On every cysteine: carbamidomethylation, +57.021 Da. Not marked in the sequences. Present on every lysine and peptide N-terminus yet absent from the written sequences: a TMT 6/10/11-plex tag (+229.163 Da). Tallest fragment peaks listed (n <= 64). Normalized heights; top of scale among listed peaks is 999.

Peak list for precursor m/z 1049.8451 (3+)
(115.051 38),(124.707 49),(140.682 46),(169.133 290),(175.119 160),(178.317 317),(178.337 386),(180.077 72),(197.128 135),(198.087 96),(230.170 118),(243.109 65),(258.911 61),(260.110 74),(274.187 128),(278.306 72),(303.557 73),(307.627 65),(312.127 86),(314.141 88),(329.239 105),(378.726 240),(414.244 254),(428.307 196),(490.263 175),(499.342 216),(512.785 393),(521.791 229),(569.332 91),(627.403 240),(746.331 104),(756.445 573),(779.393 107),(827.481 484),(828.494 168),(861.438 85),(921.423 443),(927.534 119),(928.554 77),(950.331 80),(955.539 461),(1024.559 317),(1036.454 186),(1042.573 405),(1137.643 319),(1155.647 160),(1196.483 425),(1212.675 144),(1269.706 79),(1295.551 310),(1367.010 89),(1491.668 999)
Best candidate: VVAQEAQSLGGQCVPVVCDSSQESEVR 99%
Mods: only the fixed ones
Calculated monoisotopic mass: 3146.5175 Da
Mass error: -1.3 ppm
Explained intensity: 67%
Cleavages seen: 19 of 26
Source protein: Dehydrogenase/reductase SDR family member 1 (DHRS1, Q96LJ7)
Residues: 46-72
Measured neutral mass: 3146.513 Da
Stretches of unproven order: Q12-V14, P15-V16, S20-E23, S24-E25
Peaks accounted for:
175.119	y1
274.187	y2
490.263	y4
921.423	y8
1036.454	y9
1196.483	y10
1295.551	y11
1491.668	y13
329.239	b1
428.307	b2
499.342	b3
627.403	b4
756.445	b5
827.481	b6
955.539	b7
1042.573	b8
1155.647	b9
1212.675	b10
1269.706	b11
1024.559	b8-18
1137.643	b9-18
115.051	int(GG)
169.133	int(VP-28)
197.128	int(VP)
243.109	int(GGQ)
230.170	intact tag

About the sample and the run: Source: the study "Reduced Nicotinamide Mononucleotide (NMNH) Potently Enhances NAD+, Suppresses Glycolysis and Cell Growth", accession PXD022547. The sample material stems from Homo sapiens. Sample conditions: material: cultured cells. Cleaved with trypsin. Spectra were recorded on Orbitrap Fusion Lumos using HCD fragmentation.